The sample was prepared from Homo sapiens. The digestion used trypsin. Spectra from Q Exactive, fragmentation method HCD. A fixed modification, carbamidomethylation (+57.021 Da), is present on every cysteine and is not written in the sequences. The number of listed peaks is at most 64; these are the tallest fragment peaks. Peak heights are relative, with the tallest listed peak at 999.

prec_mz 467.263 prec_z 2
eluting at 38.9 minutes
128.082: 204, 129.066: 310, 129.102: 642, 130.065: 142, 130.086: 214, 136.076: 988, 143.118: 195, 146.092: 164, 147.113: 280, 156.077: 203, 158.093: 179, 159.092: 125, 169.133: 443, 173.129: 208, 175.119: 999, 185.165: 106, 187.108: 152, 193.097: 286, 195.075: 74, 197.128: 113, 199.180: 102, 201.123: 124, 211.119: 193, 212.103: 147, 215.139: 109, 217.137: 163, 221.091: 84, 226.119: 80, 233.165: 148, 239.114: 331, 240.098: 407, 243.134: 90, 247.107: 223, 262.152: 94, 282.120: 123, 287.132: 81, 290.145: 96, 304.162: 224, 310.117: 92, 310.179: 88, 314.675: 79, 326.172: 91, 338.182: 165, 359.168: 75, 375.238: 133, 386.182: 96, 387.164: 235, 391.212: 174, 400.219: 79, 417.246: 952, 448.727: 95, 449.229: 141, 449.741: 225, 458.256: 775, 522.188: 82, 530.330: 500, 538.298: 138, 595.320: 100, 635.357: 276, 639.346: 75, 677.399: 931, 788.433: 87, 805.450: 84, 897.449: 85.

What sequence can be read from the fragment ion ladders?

With a charge of 2+, the precursor at m/z 467.263 amounts to 932.511 Da as a neutral molecule.

Beginning at water plus a proton (19.018), read the y ions from the C-terminus:
y1 175.119: +156.101 = R
y2 304.162: +129.043 = E
y3 417.246: +113.084 = L/I
y4 530.330: +113.084 = L/I
y5 677.399: +147.069 = F
y6 805.450: +128.051 = Q
From the end of the y ladder to the whole peptide (MH+): 128.07 = Q

The spectrum matches QQFILER, whose calculated mass is 932.508 Da. The mass differences alone cannot distinguish L from I.

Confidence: confident, 99%
Peak assignments: 175.119 y1, 304.162 y2, 417.246 y3, 530.330 y4, 677.399 y5, 805.450 y6, 158.093 y1-NH3, 287.132 y2-NH3, 400.219 y3-NH3, 788.433 y6-NH3, 239.114 b2-H2O, 240.098 b2-NH3, 386.182 b3-H2O, 387.164 b3-NH3, 458.256 parent-H2O 2+, 215.139 LE-CO internal, 243.134 LE internal